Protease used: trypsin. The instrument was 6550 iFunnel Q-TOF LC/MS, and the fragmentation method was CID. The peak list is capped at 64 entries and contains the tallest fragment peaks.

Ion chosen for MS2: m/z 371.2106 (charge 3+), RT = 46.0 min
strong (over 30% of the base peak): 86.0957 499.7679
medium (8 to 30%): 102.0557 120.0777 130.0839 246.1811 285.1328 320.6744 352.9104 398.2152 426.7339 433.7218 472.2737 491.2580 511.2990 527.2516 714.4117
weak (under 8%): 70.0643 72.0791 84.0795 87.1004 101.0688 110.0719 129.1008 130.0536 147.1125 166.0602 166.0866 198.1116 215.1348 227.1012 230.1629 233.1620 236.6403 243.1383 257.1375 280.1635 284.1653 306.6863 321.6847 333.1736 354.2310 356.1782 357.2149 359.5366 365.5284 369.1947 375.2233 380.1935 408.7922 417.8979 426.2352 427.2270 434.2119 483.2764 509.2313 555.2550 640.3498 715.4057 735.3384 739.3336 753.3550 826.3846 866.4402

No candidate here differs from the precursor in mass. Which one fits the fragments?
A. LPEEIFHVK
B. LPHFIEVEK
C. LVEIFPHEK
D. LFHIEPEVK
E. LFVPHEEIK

Chosen: D (LFHIEPEVK). Matching b and y ions: 5 for A, 3 for B, 2 for C, 14 for D and 3 for E.

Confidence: 99%
Matched peaks:
mz,ion
86.10,imm L/I
499.77,y8^2
246.18,y2
398.22,b3
320.67,b5^2
472.27,y4
102.06,imm E
714.41,y6
433.72,b7^2
285.13,FH internal
130.08,y1-17
491.26,y8-17^2
511.30,b4
147.11,y1
72.08,imm V
426.24,y7^2
84.08,imm K-17
236.64,y4^2
233.16,a2
365.53,p-17^3
110.07,imm H
70.06,imm P
375.22,y3
129.10,y1-18
866.44,b7
257.14,FH-28 internal
87.10,imm L/I iso1
227.10,EP internal
640.35,b5
357.21,y3-18
380.19,HIE internal